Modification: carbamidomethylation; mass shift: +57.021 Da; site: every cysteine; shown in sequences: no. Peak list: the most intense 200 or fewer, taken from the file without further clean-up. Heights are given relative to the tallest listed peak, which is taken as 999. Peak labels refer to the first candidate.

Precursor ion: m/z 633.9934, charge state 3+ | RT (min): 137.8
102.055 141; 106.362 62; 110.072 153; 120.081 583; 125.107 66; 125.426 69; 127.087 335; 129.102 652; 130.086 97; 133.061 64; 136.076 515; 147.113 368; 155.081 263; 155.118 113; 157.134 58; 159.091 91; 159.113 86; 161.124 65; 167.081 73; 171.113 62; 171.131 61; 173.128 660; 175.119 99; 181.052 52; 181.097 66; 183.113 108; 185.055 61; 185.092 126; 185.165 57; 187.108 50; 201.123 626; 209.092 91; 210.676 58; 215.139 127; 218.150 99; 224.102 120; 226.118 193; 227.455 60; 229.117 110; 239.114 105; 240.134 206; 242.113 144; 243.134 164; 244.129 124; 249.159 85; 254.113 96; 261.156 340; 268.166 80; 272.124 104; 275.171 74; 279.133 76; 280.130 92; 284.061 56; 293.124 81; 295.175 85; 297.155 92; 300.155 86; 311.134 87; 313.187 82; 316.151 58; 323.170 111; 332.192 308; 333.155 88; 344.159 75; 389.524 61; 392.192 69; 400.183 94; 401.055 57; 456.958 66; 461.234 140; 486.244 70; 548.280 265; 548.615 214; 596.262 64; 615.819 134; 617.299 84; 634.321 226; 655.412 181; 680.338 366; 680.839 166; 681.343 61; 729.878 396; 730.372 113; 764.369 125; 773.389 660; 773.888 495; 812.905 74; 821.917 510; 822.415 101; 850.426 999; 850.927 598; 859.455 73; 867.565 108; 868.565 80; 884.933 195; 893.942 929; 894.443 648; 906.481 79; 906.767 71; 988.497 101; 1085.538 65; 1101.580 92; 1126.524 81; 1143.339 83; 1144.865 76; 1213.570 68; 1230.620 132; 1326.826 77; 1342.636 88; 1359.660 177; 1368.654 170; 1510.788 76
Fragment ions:
y1 +K 147.113
y2 +N 261.156
y3 +A 332.192
y4 +E 461.234
y7 +REL 859.455
y8 +E 988.497
y9 +L 1101.580
y10 +E 1230.620
y10(2+) 615.819
y11 +E 1359.660
y11(2+) 680.338
y12(2+) +V 729.878
y13(2+) +S 773.389
y14(2+) +P 821.917
y14(3+) 548.280
y15(2+) +G 850.426
y16(2+) +S 893.942
b2 +LS 201.123
y1-H2O 129.102
y1-NH3 130.086
y2-NH3 244.129
y8-NH3(2+) 486.244
y11-NH3 1342.636
y14-H2O(2+) 812.905
y16-H2O(2+) 884.933
b2-H2O 183.113
b3-H2O 240.134
a2 173.128
int(GP-CO) 127.087
int(GP) 155.081
int(SV-CO) 159.113
int(PS-H2O) 167.081
int(PS) 185.092
int(SV) 187.108
int(EL-CO) 215.139
int(SGP-H2O) 224.102
int(VE) 229.117
int(SGP) 242.113
int(EL) 243.134
int(SVE) 316.151
immonium E 102.055
y14(3+) M+1 548.615
y11(2+) M+1 680.839
y11(2+) M+2 681.343
y13(2+) M+1 773.888
y14(2+) M+1 822.415
y15(2+) M+1 850.927
y16(2+) M+1 894.443
Best candidate: LSGPSVEELERELEANK
Confidence: 0.99
Chemical formula: C80H134N22O31 | Theoretical neutral mass: 1898.9585 Da | Precursor error: -0.1 ppm | Intensity explained: 67% | Bonds covered: 14 of 16 | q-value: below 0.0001 | Protein's organism: Homo sapiens | Measured neutral mass: 1898.958 Da

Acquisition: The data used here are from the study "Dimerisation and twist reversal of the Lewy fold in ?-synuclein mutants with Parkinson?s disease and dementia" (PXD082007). organism=Homo sapiens. Recorded for this sample: material: brain; extract: sarkosyl-insoluble fraction; clinical group: Parkinson's disease; method: label-free LC-MS/MS, Q Exactive Plus. Proteolysis: trypsin. Fragmentation mode: HCD.